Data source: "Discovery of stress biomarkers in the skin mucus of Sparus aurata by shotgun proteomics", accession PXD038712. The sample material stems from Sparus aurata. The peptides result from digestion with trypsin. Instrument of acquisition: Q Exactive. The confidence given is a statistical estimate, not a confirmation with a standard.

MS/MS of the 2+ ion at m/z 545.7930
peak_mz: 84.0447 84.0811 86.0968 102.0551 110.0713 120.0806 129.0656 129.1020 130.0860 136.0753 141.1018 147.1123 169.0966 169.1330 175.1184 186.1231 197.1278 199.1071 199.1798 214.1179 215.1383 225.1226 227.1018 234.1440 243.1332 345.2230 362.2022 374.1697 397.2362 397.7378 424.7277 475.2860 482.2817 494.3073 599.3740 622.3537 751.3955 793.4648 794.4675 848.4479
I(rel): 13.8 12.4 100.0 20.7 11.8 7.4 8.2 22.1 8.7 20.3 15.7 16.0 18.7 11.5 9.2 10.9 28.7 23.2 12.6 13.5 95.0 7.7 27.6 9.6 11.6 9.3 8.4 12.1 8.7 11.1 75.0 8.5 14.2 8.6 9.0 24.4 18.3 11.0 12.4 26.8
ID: EIPEFLQSK
Match confidence: almost certain
PTMs: none
Elemental formula: C50H79N11O16
Calculated monoisotopic mass: 1089.5706 Da
Error: +0.8 ppm
Protein: Nuclear GTPase SLIP-GC-like (LOC115575308, A0A671Y207)
Position in protein: 295-303
Observed mass: 1089.571 Da
Order not fixed by the main ion series: E1-I2
Annotation: y1 +K 147.1123 | y2 +S 234.1440 | y3 +Q 362.2022 | y4 +L 475.2860 | y5 +F 622.3537 | y6 +E 751.3955 | y7 +P 848.4479 | y7++ 424.7277 | b2 +EI 243.1332 | y1-H2O 129.1020 | y1-NH3 130.0860 | b2-H2O 225.1226 | a1 102.0551 | a2 215.1383 | int PE-CO 199.1071 | int PE 227.1018 | int PEF 374.1697 | imm E-H2O 84.0447 | imm K-NH3 84.0811 | imm L/I 86.0968 | imm F 120.0806